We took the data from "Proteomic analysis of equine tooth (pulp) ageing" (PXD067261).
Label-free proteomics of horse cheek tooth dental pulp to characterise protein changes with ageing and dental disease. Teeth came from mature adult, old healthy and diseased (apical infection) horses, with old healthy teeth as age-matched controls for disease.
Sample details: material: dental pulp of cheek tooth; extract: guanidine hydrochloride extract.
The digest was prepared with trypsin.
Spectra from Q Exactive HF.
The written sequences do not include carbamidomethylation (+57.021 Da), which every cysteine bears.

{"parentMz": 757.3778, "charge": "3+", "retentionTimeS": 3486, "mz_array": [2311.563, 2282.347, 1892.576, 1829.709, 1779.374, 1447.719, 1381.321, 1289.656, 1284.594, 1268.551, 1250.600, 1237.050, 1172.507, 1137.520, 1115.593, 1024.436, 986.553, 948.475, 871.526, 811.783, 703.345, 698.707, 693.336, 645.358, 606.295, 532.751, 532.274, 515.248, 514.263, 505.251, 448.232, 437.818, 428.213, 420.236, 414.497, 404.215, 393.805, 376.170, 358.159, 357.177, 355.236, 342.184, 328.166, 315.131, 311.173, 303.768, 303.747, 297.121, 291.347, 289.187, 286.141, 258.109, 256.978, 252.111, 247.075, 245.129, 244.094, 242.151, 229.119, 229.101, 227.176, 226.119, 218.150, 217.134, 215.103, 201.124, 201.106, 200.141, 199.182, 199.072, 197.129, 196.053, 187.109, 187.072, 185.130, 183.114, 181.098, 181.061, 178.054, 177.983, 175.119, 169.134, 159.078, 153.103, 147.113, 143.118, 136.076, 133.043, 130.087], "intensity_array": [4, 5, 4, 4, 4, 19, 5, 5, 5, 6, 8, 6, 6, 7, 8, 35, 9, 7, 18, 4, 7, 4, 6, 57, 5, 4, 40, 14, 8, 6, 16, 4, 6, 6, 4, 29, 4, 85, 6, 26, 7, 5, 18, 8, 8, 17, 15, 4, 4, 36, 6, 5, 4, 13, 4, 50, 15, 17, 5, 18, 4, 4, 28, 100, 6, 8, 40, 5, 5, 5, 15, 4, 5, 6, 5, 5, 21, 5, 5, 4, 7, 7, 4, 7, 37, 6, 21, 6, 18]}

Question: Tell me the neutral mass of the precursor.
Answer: The m/z less the proton mass (1.00728), all multiplied by 3, is 2269.112 Da.

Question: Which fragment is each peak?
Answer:
ion	m/z
y1	147.113
y2	218.150
y3	289.187
y4	404.215
y5	532.274
y6	645.358
y8	871.526
y9	986.553
y10	1115.593
y12	1289.656
y14	1447.719
b2	229.101
b3	376.170
y1-NH3	130.087
y2-H2O	200.141
y2-NH3	201.124
y5-H2O	514.263
y5-NH3	515.248
b3-H2O	358.159
b11-H2O	1137.520
a2	201.106
int. GT	159.078
int. PV-CO	169.134
int. DA	187.072
int. PV	197.129
int. LL-CO	199.182
int. PF-CO	217.134
int. LL	227.176
int. DL	229.119
int. LQ	242.151
int. QD	244.094
int. PF	245.129
int. NH	252.111
int. DAA	258.109
int. PVN	311.173
int. QDA	315.131
int. PFP	342.184
int. LLQ	355.236
int. LQD	357.177
int. LQDA	428.213
int. PVNH	448.232
int. PVNHG	505.251

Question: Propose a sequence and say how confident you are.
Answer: {"MPFPVNHGTSSEDLLLQDAAK": 0.99}

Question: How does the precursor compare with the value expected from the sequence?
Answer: Calculated m/z: 757.3756; error: +2.9 ppm.

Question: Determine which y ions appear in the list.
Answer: y1, y2, y3, y4, y5, y6, y8, y9, y10, y12 and y14.

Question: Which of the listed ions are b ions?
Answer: b2 and b3.